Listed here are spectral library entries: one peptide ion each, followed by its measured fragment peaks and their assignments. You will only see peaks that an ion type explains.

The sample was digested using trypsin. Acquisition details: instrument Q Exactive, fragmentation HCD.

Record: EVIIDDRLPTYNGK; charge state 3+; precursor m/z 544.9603
- 129.102 / 79 y1-H2O
- 130.086 / 30 y1-NH3
- 136.076 / 66 Y immonium
- 147.113 / 44 y1
- 186.123 / 13 y2-H2O
- 187.108 / 12 y2-NH3
- 201.123 / 100 a2
- 204.134 / 46 y2
- 211.107 / 14 b2-H2O
- 229.119 / 28 b2
- 301.151 / 13 y3-NH3
- 318.177 / 19 y3
- 500.243 / 15 internal IDDR
- 532.280 / 51 y9++
- 589.793 / 40 y10++
- 646.335 / 38 y11++
- 679.338 / 11 y6
- 702.880 / 15 y12++
- 703.377 / 15 y12++ 13C
Match probability: 0.99